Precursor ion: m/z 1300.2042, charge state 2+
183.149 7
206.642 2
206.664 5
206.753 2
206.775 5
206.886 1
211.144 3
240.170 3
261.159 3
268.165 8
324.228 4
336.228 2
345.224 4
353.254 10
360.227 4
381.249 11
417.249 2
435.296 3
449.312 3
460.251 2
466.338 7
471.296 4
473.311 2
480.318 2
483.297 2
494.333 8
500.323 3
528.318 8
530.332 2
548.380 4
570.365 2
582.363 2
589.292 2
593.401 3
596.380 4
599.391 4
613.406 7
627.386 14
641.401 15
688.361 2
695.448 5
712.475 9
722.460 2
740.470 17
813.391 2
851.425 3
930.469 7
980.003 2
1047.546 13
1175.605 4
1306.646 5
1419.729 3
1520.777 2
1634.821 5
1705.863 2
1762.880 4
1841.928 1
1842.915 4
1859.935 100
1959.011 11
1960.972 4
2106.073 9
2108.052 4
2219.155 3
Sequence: LGPILFVPGANTLMQPVYVEDVAR 99%
Modified residues: none | Error: +2.3 ppm | Bonds covered: 18 of 23 | Protein match: NAD-dependent epimerase/dehydratase (Pden_0492, A1AZB0) | Measured neutral mass: 2598.394 Da
Identified fragments: 183.149 internal PI-CO, 211.144 internal PI, 240.170 a3, 261.159 internal LF, 268.165 b3, 324.228 internal PIL, 345.224 y3, 353.254 a4, 360.227 internal LFV, 381.249 b4, 460.251 y4, 466.338 a5, 471.296 internal PILF, 473.311 internal ILFV, 494.333 b5, 570.365 internal PILFV, 589.292 y5, 613.406 a6, 641.401 b6, 688.361 y6, 712.475 a7, 722.460 b7-H2O, 740.470 b7, 851.425 y7, 930.469 y17^2+, 980.003 y18^2+, 1047.546 y9, 1175.605 y10, 1306.646 y11, 1419.729 y12, 1520.777 y13, 1634.821 y14, 1705.863 y15, 1762.880 y16, 1841.928 y17-H2O, 1842.915 y17-NH3, 1859.935 y17, 1959.011 y18, 2106.073 y19, 2219.155 y20

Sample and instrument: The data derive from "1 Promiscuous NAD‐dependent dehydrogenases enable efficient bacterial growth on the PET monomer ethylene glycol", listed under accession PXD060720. Species sampled: Paracoccus denitrificans SD1. Sample conditions: material: cells. Proteolytic enzyme: trypsin. Acquired on Orbitrap Exploris 480 with HCD.